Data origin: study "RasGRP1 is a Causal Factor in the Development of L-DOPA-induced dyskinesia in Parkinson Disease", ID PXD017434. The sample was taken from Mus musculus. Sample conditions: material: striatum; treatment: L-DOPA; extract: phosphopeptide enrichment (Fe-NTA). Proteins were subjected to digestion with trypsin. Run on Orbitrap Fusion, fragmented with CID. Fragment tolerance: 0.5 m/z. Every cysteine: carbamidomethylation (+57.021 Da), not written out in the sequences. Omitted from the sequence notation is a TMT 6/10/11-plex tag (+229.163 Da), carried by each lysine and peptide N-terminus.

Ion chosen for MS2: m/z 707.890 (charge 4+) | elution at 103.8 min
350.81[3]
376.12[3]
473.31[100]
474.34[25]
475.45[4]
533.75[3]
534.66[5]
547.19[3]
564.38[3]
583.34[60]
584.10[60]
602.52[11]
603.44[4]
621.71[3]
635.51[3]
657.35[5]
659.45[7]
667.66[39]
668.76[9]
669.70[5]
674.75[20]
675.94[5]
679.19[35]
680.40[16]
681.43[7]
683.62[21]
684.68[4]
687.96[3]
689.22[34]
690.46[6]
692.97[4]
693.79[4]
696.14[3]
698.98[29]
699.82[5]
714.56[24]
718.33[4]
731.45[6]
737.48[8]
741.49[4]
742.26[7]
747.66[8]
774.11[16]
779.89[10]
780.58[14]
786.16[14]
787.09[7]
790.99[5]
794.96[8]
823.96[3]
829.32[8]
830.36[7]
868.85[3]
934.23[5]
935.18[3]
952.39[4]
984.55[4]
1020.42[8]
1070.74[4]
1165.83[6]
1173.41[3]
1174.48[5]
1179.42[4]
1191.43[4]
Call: LKPAPTVPAAPSS(+79.97)PDATSEPK (fair, 80%) or LKPAPTVPAAPS(+79.97)SPDATSEPK (speculative, 15%)
Same sequence; the site is what is uncertain.
Neutral mass: 2827.531 Da
Assignments for the first candidate:
* 376.12 = y1
* 473.31 = y2
* 474.34 = y2 isotope
* 583.34 = b7++
* 602.52 = y3
* 603.44 = y3 isotope
* 667.66 = b9++
* 689.22 = y4
* 780.58 = b3-NH3
* 786.16 = b12-H2O++
* 794.96 = b12++
* 984.55 = b15++
* 1020.42 = b16++
* 1070.74 = b17++
* 1165.83 = b7